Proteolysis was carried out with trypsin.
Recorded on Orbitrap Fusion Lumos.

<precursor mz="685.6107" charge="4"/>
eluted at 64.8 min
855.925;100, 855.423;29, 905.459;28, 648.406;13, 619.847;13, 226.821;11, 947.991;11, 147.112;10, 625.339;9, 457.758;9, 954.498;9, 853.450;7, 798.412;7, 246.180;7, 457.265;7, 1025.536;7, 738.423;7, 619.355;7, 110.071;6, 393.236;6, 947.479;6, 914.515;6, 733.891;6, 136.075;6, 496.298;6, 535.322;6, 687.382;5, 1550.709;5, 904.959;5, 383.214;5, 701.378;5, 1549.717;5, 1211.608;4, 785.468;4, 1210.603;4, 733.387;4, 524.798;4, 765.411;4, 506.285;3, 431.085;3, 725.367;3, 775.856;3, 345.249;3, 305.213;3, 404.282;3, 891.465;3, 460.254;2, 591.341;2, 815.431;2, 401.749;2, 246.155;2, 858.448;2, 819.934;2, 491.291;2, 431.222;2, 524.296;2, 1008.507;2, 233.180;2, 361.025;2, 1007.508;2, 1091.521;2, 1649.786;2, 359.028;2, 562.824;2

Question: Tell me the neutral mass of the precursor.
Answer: Evaluating 4 × (m/z − 1.00728) gives 2738.414 Da.

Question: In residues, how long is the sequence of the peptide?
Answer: A total of 22 residues.

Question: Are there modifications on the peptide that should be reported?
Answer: Yes, the peptide is modified: a TMTpro tag on the N-terminus and deamidation on Q5.

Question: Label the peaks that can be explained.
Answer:
m/z 855.925: y16-H2O 2+
m/z 648.406: b3
m/z 619.847: b9 2+
m/z 625.339: y5
m/z 457.758: b5 2+
m/z 954.498: y8
m/z 853.450: y7
m/z 1025.536: y9
m/z 738.423: y6
m/z 110.071: imm. H
m/z 393.236: b4 2+
m/z 914.515: b5
m/z 136.075: imm. Y
m/z 496.298: y4
m/z 535.322: b2
m/z 383.214: y3
m/z 701.378: b10 2+
m/z 785.468: b4
m/z 765.411: b11 2+
m/z 506.285: b6 2+
m/z 305.213: tag ion
m/z 404.282: b1
m/z 591.341: b8 2+
m/z 246.155: y2
m/z 1008.507: y9-NH3
m/z 562.824: b7 2+

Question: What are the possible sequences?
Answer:
1. (tmtpro)-VMIHQ(deam)PLGGYQGQATDIEIHAR [high]

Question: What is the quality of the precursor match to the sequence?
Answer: +0.1 ppm, based on a calculated m/z of 685.6106.